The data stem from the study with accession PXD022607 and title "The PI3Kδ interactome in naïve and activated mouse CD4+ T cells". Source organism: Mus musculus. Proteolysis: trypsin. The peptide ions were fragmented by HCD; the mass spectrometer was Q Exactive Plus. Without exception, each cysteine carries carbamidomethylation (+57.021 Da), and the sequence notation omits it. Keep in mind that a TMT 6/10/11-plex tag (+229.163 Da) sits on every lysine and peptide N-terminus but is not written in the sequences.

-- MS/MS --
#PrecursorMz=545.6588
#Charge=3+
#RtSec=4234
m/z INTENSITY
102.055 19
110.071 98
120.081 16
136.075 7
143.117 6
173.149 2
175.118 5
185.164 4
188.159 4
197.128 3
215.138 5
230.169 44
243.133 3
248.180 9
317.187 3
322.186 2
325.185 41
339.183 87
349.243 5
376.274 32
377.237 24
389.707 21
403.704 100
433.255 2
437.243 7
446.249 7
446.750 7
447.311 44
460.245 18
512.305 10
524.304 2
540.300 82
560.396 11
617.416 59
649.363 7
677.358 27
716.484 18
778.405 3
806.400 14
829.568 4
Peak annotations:
- 102.06: Imm-E
- 110.07: Imm-H
- 120.08: Imm-F
- 136.08: Imm-Y
- 215.14: internal-EL-28
- 230.17: intact tag
- 243.13: internal-EL
- 339.18: b3^2+
- 349.24: a1
- 376.27: y1
- 377.24: b1
- 403.70: b4^2+
- 447.31: y2
- 460.25: b5^2+
- 512.31: a2
- 540.30: b2
- 560.40: y3
- 617.42: y4
- 649.36: a3
- 677.36: b3
- 716.48: y5
- 778.41: a4
- 806.40: b4
- 829.57: y6
Proposed sequence: FYHELVGLAK, near certain, 99%
Modified residues: only the fixed ones
Chemical formula: C73[13C]8H125N15[15N]2O18
Theoretical neutral mass: 1633.9598 Da
Mass error: -3.2 ppm
Intensity explained: 85%
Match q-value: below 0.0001
Protein: Rho GTPase-activating protein 45 (Arhgap45, Q3TBD2)
Taxon: Mus musculus
Residues the ladder does not order: none